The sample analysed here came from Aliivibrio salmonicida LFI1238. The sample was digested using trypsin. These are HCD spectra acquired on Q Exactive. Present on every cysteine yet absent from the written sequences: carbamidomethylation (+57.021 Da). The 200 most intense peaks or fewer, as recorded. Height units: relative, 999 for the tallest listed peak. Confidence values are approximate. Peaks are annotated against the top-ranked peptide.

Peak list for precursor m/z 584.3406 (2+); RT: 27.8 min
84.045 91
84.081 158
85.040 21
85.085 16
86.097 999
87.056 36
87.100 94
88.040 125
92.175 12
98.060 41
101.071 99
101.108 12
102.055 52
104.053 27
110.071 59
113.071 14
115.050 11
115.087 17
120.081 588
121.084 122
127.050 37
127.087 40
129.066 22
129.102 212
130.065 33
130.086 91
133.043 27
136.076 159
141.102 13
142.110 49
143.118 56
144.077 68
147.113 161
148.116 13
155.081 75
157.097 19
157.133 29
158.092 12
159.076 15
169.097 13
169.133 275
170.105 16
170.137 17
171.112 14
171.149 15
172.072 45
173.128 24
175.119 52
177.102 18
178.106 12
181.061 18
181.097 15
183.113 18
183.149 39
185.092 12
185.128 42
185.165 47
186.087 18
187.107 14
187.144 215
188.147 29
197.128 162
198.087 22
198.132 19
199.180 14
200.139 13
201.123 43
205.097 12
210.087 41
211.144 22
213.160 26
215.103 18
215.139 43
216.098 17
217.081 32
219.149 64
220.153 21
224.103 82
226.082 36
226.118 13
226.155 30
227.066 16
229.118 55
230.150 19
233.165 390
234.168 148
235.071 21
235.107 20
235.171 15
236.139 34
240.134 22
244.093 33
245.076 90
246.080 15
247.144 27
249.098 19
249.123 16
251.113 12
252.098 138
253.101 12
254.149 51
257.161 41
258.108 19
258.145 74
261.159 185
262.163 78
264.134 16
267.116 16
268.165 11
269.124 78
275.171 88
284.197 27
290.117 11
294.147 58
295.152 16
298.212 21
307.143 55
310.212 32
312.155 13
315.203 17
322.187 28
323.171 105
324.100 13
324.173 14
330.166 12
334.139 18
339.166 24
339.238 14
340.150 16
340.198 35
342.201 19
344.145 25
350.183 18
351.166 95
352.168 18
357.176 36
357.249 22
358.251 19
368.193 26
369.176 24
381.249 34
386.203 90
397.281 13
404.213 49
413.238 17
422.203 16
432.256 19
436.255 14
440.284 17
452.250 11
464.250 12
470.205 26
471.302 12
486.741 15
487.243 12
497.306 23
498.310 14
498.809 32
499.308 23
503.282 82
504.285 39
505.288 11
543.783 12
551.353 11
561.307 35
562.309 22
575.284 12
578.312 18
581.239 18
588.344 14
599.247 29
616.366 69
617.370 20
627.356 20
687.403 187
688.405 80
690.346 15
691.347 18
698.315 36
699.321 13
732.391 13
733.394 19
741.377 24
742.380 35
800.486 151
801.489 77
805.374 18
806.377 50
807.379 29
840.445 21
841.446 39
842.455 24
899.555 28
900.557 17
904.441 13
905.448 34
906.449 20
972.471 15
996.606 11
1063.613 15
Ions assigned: 86.10 immonium L/I; 129.10 y1-18; 687.40 y6; 147.11 y1; 84.08 immonium K-17; 800.49 y7; 252.10 b3-17; 101.07 immonium Q; 351.17 b4-17; 87.10 immonium L/I isotope; 130.09 y1-17; 84.05 immonium E-18; 386.20 y3-18; 275.17 y2; 503.28 y4; 688.41 y6 isotope; 269.12 b3; 801.49 y7 isotope; 258.15 y2-17; 616.37 y5; 144.08 a2; 102.06 immonium E; 254.15 int(GPV); 404.21 y3; 172.07 b2; 257.16 y2-18; 87.06 a1; 357.18 int(VEQ); 340.20 a4; 381.25 int(PVIA); 310.21 int(PVI); 498.81 y9^2; 899.56 y8; 284.20 int(VIA); 368.19 b4; 339.17 int(VEQ-18); 499.31 y9^2 isotope; 298.21 int(IAI); 617.37 y5 isotope; 342.20 int(IVE); 352.17 b4-17 isotope; 350.18 b4-18; 413.24 int(AIVE); 900.56 y8 isotope; 85.09 immonium K-17 isotope; 148.12 y1 isotope; 397.28 int(VIAI); 253.10 b3-17 isotope; 464.25 b5-17; 251.11 b3-18; 101.11 immonium K; 996.61 y9
Peptide call: NGPVIAIVEQK - almost certain
Modified residues: none
Formula: C52H90N14O16
Calculated monoisotopic mass: 1166.6659 Da
Matched intensity: 40%
Cleavages seen: 9 of 10
Protein's organism: Aliivibrio salmonicida
Probably co-isolated: IFVDEGPIM(ox)K/2 at m/z 582.80, with 261.16 b2; 294.15 y2; 504.29 y4; 561.31 y5; 690.35 y6; 805.37 y7; 904.44 y8